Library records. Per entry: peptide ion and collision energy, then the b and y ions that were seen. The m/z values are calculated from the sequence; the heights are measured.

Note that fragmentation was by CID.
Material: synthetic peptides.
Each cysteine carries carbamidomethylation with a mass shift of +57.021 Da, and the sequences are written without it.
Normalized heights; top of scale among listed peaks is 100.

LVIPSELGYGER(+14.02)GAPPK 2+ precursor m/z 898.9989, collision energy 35
```
#1 mz=341.218 int=14 y(3)
#2 mz=523.275 int=1 y(10)++
#3 mz=639.394 int=7 y(6)
#4 mz=644.338 int=2 y(12)++
#5 mz=687.854 int=1 y(13)++
#6 mz=728.893 int=3 b(14)++
#7 mz=736.381 int=100 y(14)++
#8 mz=752.455 int=2 b(7)
#9 mz=768.436 int=5 y(7)
#10 mz=777.420 int=2 b(15)++
#11 mz=792.923 int=28 y(15)++
#12 mz=809.477 int=2 b(8)
#13 mz=825.458 int=9 y(8)
#14 mz=842.457 int=4 y(16)++
#15 mz=972.540 int=2 b(9)
#16 mz=988.521 int=4 y(9)
#17 mz=1029.562 int=2 b(10)
#18 mz=1045.542 int=13 y(10)
#19 mz=1158.627 int=10 y(11)
#20 mz=1287.669 int=2 y(12)
#21 mz=1328.721 int=2 b(12)
#22 mz=1374.701 int=2 y(13)
#23 mz=1385.742 int=1 b(13)
#24 mz=1456.779 int=40 b(14)
#25 mz=1471.754 int=26 y(14)
#26 mz=1584.838 int=1 y(15)
```

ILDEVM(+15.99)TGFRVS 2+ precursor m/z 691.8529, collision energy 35
```
#1 mz=205.118 int=2 y(2)
#2 mz=227.175 int=7 b(2)
#3 mz=342.202 int=12 b(3)
#4 mz=361.219 int=35 y(3)
#5 mz=456.734 int=11 y(8)++
#6 mz=471.245 int=12 b(4)
#7 mz=508.288 int=22 y(4)
#8 mz=565.309 int=37 y(5)
#9 mz=570.313 int=20 b(5)
#10 mz=578.769 int=8 y(10)++
#11 mz=589.797 int=100 b(10)++
#12 mz=635.311 int=12 y(11)++
#13 mz=639.332 int=63 b(11)++
#14 mz=666.357 int=48 y(6)
#15 mz=717.349 int=13 b(6)
#16 mz=813.392 int=65 y(7)
#17 mz=818.396 int=10 b(7)
#18 mz=875.418 int=8 b(8)
#19 mz=912.461 int=35 y(8)
#20 mz=1022.486 int=20 b(9)
#21 mz=1041.503 int=13 y(9)
#22 mz=1156.530 int=50 y(10)
#23 mz=1178.587 int=21 b(10)
#24 mz=1269.614 int=2 y(11)
```

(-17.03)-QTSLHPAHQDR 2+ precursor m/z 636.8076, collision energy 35
```
#1 mz=290.146 int=1 y(2)
#2 mz=362.180 int=3 y(6)++
#3 mz=413.203 int=1 b(4)
#4 mz=418.204 int=5 y(3)
#5 mz=430.710 int=10 y(7)++
#6 mz=487.252 int=1 y(8)++
#7 mz=530.768 int=2 y(9)++
#8 mz=549.752 int=5 b(10)++
#9 mz=550.262 int=60 b(5)
#10 mz=555.263 int=14 y(4)
#11 mz=626.300 int=6 y(5)
#12 mz=647.315 int=2 b(6)
#13 mz=718.352 int=7 b(7)
#14 mz=723.353 int=100 y(6)
#15 mz=855.411 int=5 b(8)
#16 mz=860.412 int=10 y(7)
#17 mz=983.469 int=2 b(9)
#18 mz=1098.496 int=12 b(10)
```

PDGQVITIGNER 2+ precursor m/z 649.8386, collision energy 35
```
#1 mz=213.087 int=5 b(2)
#2 mz=270.108 int=7 b(3)
#3 mz=304.162 int=2 y(2)
#4 mz=398.167 int=20 b(4)
#5 mz=418.204 int=5 y(3)
#6 mz=451.259 int=2 y(8)++
#7 mz=475.226 int=50 y(4)
#8 mz=497.235 int=23 b(5)
#9 mz=543.799 int=1 y(10)++
#10 mz=588.310 int=21 y(5)
#11 mz=610.320 int=27 b(6)
#12 mz=689.358 int=85 y(6)
#13 mz=711.367 int=7 b(7)
#14 mz=802.442 int=100 y(7)
#15 mz=824.451 int=9 b(8)
#16 mz=881.473 int=2 b(9)
#17 mz=901.510 int=37 y(8)
#18 mz=995.516 int=1 b(10)
#19 mz=1029.569 int=3 y(9)
#20 mz=1086.590 int=15 y(10)
#21 mz=1124.558 int=2 b(11)
#22 mz=1201.617 int=5 y(11)
```

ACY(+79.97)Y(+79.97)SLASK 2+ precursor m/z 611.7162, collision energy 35
```
#1 mz=232.075 int=11 b(2)
#2 mz=234.145 int=15 y(2)
#3 mz=305.182 int=16 y(3)
#4 mz=418.266 int=8 y(4)
#5 mz=475.105 int=15 b(3)
#6 mz=496.182 int=6 y(7)++
#7 mz=505.298 int=15 y(5)
#8 mz=576.198 int=100 y(8)++
#9 mz=718.134 int=11 b(4)
#10 mz=748.328 int=28 y(6)
#11 mz=805.166 int=5 b(5)
#12 mz=918.250 int=9 b(6)
#13 mz=989.288 int=16 b(7)
#14 mz=991.357 int=88 y(7)
#15 mz=1076.320 int=9 b(8)
```

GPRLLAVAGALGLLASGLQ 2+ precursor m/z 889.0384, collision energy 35
```
#1 mz=311.183 int=5 b(3)
#2 mz=317.182 int=4 y(3)
#3 mz=404.214 int=2 y(4)
#4 mz=424.267 int=2 b(4)
#5 mz=453.780 int=3 b(10)++
#6 mz=475.251 int=13 y(5)
#7 mz=510.322 int=4 b(11)++
#8 mz=537.351 int=18 b(5)
#9 mz=538.832 int=7 b(12)++
#10 mz=588.335 int=24 y(6)
#11 mz=595.374 int=29 b(13)++
#12 mz=608.388 int=16 b(6)
#13 mz=651.916 int=13 b(14)++
#14 mz=687.435 int=6 b(15)++
#15 mz=707.456 int=61 b(7)
#16 mz=730.951 int=13 b(16)++
#17 mz=758.441 int=44 y(8)
#18 mz=759.462 int=48 b(17)++
#19 mz=778.493 int=41 b(8)
#20 mz=812.001 int=8 y(17)++
#21 mz=816.004 int=80 b(18)++
#22 mz=835.515 int=13 b(9)
#23 mz=860.528 int=92 y(18)++
#24 mz=871.525 int=100 y(9)
#25 mz=906.552 int=26 b(10)
#26 mz=942.562 int=3 y(10)
#27 mz=999.583 int=15 y(11)
#28 mz=1019.636 int=51 b(11)
#29 mz=1070.620 int=33 y(12)
#30 mz=1076.657 int=21 b(12)
#31 mz=1169.689 int=12 y(13)
#32 mz=1189.742 int=49 b(13)
#33 mz=1302.826 int=42 b(14)
#34 mz=1353.810 int=4 y(15)
#35 mz=1373.863 int=47 b(15)
#36 mz=1460.895 int=9 b(16)
#37 mz=1466.894 int=5 y(16)
#38 mz=1631.000 int=12 b(18)
```

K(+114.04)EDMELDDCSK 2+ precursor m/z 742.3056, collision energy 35
```
#1 mz=234.145 int=4 y(2)
#2 mz=372.188 int=19 b(2)
#3 mz=394.175 int=32 y(3)
#4 mz=487.215 int=20 b(3)
#5 mz=488.208 int=2 b(7)++
#6 mz=509.202 int=61 y(4)
#7 mz=618.255 int=19 b(4)
#8 mz=624.229 int=51 y(5)
#9 mz=737.313 int=2 y(6)
#10 mz=747.298 int=3 b(5)
#11 mz=860.382 int=26 b(6)
#12 mz=866.356 int=43 y(7)
#13 mz=975.409 int=29 b(7)
#14 mz=997.396 int=44 y(8)
#15 mz=1090.436 int=20 b(8)
#16 mz=1112.423 int=100 y(9)
#17 mz=1241.466 int=12 y(10)
#18 mz=1250.466 int=7 b(9)
#19 mz=1337.498 int=6 b(10)
```

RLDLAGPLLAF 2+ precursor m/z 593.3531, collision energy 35
```
#1 mz=237.123 int=16 y(2)
#2 mz=350.207 int=4 y(3)
#3 mz=362.211 int=2 b(7)++
#4 mz=418.753 int=11 b(8)++
#5 mz=475.295 int=100 b(9)++
#6 mz=498.303 int=3 b(4)
#7 mz=510.814 int=70 b(10)++
#8 mz=560.344 int=4 y(5)
#9 mz=569.341 int=12 b(5)
#10 mz=617.366 int=9 y(6)
#11 mz=626.362 int=6 b(6)
#12 mz=688.403 int=2 y(7)
#13 mz=836.499 int=21 b(8)
#14 mz=949.583 int=30 b(9)
#15 mz=1020.620 int=11 b(10)
```

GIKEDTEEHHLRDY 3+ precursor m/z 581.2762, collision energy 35
```
#1 mz=182.081 int=3 y(1)
#2 mz=297.108 int=1 y(2)
#3 mz=352.180 int=19 y(5)++
#4 mz=420.709 int=17 y(6)++
#5 mz=428.250 int=7 b(4)
#6 mz=453.209 int=9 y(3)
#7 mz=485.230 int=15 y(7)++
#8 mz=520.238 int=11 b(9)++
#9 mz=543.277 int=13 b(5)
#10 mz=549.752 int=7 y(8)++
#11 mz=566.293 int=27 y(4)
#12 mz=588.768 int=3 b(10)++
#13 mz=600.276 int=35 y(9)++
#14 mz=644.325 int=1 b(6)
#15 mz=645.310 int=7 b(11)++
#16 mz=657.789 int=19 y(10)++
#17 mz=703.352 int=28 y(5)
#18 mz=722.310 int=100 y(11)++
#19 mz=723.360 int=31 b(12)++
#20 mz=773.368 int=8 b(7)
#21 mz=780.874 int=19 b(13)++
#22 mz=786.358 int=80 y(12)++
#23 mz=840.411 int=4 y(6)
#24 mz=902.410 int=5 b(8)
#25 mz=969.454 int=3 y(7)
#26 mz=1039.469 int=4 b(9)
```

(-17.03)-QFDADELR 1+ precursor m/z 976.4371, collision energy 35
```
#1 mz=288.203 int=11 y(2)
#2 mz=374.135 int=10 b(3)
#3 mz=417.246 int=71 y(3)
#4 mz=445.172 int=13 b(4)
#5 mz=532.273 int=5 y(4)
#6 mz=560.199 int=17 b(5)
#7 mz=603.310 int=100 y(5)
#8 mz=689.241 int=8 b(6)
#9 mz=718.337 int=7 y(6)
```

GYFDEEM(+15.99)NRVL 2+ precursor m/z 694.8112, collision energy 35
```
#1 mz=221.092 int=2 b(2)
#2 mz=231.170 int=5 y(2)
#3 mz=368.160 int=4 b(3)
#4 mz=387.271 int=4 y(3)
#5 mz=483.187 int=4 b(4)
#6 mz=501.314 int=10 y(4)
#7 mz=579.730 int=58 b(9)++
#8 mz=584.769 int=28 y(9)++
#9 mz=612.230 int=7 b(5)
#10 mz=629.264 int=100 b(10)++
#11 mz=648.350 int=9 y(5)
#12 mz=666.300 int=3 y(10)++
#13 mz=741.273 int=3 b(6)
#14 mz=777.392 int=11 y(6)
#15 mz=888.308 int=5 b(7)
#16 mz=906.435 int=7 y(7)
#17 mz=1002.351 int=2 b(8)
#18 mz=1021.462 int=14 y(8)
#19 mz=1158.452 int=20 b(9)
#20 mz=1168.530 int=4 y(9)
#21 mz=1257.521 int=2 b(10)
```

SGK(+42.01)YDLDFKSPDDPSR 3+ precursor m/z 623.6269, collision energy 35
```
#1 mz=297.132 int=3 b(5)++
#2 mz=315.166 int=29 b(3)
#3 mz=343.659 int=6 y(6)++
#4 mz=359.204 int=29 y(3)
#5 mz=387.175 int=3 y(7)++
#6 mz=451.222 int=5 y(8)++
#7 mz=474.231 int=6 y(4)
#8 mz=478.230 int=6 b(4)
#9 mz=524.757 int=29 y(9)++
#10 mz=548.769 int=2 b(9)++
#11 mz=582.270 int=8 y(10)++
#12 mz=589.258 int=3 y(5)
#13 mz=592.285 int=6 b(10)++
#14 mz=593.257 int=6 b(5)
#15 mz=638.812 int=13 y(11)++
#16 mz=686.310 int=17 y(6)
#17 mz=696.326 int=28 y(12)++
#18 mz=698.325 int=3 b(12)++
#19 mz=706.341 int=4 b(6)
#20 mz=755.838 int=19 b(13)++
#21 mz=773.342 int=14 y(7)
#22 mz=777.857 int=100 y(13)++
#23 mz=804.365 int=2 b(14)++
#24 mz=821.368 int=11 b(7)
#25 mz=862.910 int=9 y(14)++
#26 mz=891.421 int=1 y(15)++
#27 mz=901.437 int=1 y(8)
#28 mz=968.436 int=7 b(8)
#29 mz=1096.531 int=3 b(9)
#30 mz=1183.563 int=4 b(10)
```

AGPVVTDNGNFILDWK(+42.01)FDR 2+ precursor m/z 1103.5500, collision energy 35
```
#1 mz=325.187 int=3 b(4)
#2 mz=424.255 int=15 b(5)
#3 mz=437.214 int=22 y(3)
#4 mz=525.303 int=4 b(6)
#5 mz=607.320 int=37 y(4)
#6 mz=640.330 int=19 b(7)
#7 mz=641.335 int=7 y(9)++
#8 mz=698.356 int=8 y(10)++
#9 mz=726.867 int=2 y(11)++
#10 mz=754.373 int=13 b(8)
#11 mz=793.399 int=100 y(5)
#12 mz=811.394 int=7 b(9)
#13 mz=841.402 int=8 y(13)++
#14 mz=885.446 int=3 b(16)++
#15 mz=891.926 int=25 y(14)++
#16 mz=908.426 int=84 y(6)
#17 mz=925.437 int=13 b(10)
#18 mz=941.460 int=18 y(15)++
#19 mz=958.981 int=3 b(17)++
#20 mz=990.994 int=7 y(16)++
#21 mz=1016.494 int=3 b(18)++
#22 mz=1021.510 int=73 y(7)
#23 mz=1039.521 int=81 y(17)++
#24 mz=1068.031 int=11 y(18)++
#25 mz=1072.506 int=50 b(11)
#26 mz=1134.594 int=44 y(8)
#27 mz=1185.590 int=21 b(12)
#28 mz=1281.663 int=43 y(9)
#29 mz=1298.674 int=17 b(13)
#30 mz=1395.706 int=11 y(10)
#31 mz=1413.701 int=29 b(14)
#32 mz=1452.727 int=34 y(11)
#33 mz=1566.770 int=31 y(12)
#34 mz=1599.780 int=8 b(15)
#35 mz=1681.797 int=36 y(13)
#36 mz=1769.886 int=13 b(16)
#37 mz=1782.845 int=45 y(14)
#38 mz=1881.913 int=8 y(15)
#39 mz=1916.954 int=3 b(17)
```

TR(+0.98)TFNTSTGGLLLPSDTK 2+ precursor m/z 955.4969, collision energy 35
```
#1 mz=360.188 int=2 b(3)
#2 mz=363.187 int=2 y(3)
#3 mz=450.219 int=2 y(4)
#4 mz=547.272 int=100 y(5)
#5 mz=621.299 int=1 b(5)
#6 mz=660.356 int=31 y(6)
#7 mz=722.347 int=2 b(6)
#8 mz=773.440 int=14 y(7)
#9 mz=774.407 int=4 b(15)++
#10 mz=826.430 int=1 y(16)++
#11 mz=886.524 int=3 y(8)
#12 mz=910.427 int=1 b(8)
#13 mz=943.546 int=4 y(9)
#14 mz=1000.567 int=11 y(10)
#15 mz=1101.615 int=9 y(11)
#16 mz=1137.553 int=4 b(11)
#17 mz=1188.647 int=14 y(12)
#18 mz=1250.638 int=12 b(12)
#19 mz=1289.695 int=8 y(13)
#20 mz=1363.722 int=40 b(13)
#21 mz=1403.738 int=7 y(14)
#22 mz=1550.806 int=5 y(15)
#23 mz=1651.854 int=10 y(16)
#24 mz=1662.833 int=3 b(16)
```